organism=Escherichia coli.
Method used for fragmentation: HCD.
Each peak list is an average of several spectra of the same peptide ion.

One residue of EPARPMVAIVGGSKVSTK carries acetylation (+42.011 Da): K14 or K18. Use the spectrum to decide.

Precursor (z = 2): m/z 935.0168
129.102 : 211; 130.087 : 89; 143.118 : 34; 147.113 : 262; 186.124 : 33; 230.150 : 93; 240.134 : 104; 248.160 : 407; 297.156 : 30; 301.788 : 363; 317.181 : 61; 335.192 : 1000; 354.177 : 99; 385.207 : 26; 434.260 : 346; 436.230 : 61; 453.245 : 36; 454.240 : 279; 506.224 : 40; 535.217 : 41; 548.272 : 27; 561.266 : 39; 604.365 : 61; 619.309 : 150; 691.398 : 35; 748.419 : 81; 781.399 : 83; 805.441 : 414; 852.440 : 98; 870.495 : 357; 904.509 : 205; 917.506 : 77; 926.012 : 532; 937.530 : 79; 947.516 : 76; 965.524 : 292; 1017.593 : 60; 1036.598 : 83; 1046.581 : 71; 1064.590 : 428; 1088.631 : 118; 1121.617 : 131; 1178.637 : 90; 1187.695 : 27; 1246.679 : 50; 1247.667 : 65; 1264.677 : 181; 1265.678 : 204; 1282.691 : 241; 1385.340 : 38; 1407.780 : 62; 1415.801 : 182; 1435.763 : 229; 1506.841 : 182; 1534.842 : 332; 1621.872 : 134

Putting the modification on K14 matches y2 at 248.160, y3 at 335.192 and y4 at 434.260; putting it on K18 does not. The modification lies on K14, hence EPARPMVAIVGGSK[Acetyl]VSTK.

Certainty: very high
Peak annotations:
| m/z | ion |
|---|---|
| 147.113 | y1 |
| 248.160 | y2 |
| 335.192 | y3 |
| 434.260 | y4 |
| 604.365 | y5 |
| 691.398 | y6 |
| 748.419 | y7 |
| 805.441 | y8 |
| 904.509 | y9 |
| 1017.593 | y10 |
| 1088.631 | y11 |
| 1187.695 | y12 |
| 1415.801 | y14 |
| 870.495 | y17++ |
| 454.240 | b4 |
| 781.399 | b7 |
| 852.440 | b8 |
| 965.524 | b9 |
| 1064.590 | b10 |
| 1121.617 | b11 |
| 1178.637 | b12 |
| 1435.763 | b14 |
| 1534.842 | b15 |
| 1621.872 | b16 |
| 129.102 | y1-H2O |
| 130.087 | y1-NH3 |
| 230.150 | y2-H2O |
| 317.181 | y3-H2O |
| 436.230 | b4-H2O |
| 947.516 | b9-H2O |
| 1046.581 | b10-H2O |
| 1247.667 | b13-H2O |
| 937.530 | a9 |
| 1036.598 | a10 |
| 1407.780 | a14 |
| 1506.841 | a15 |
| 926.012 | precursor-H2O++ |
| 385.207 | int(RPM) |
| 143.118 | imm K(ac) |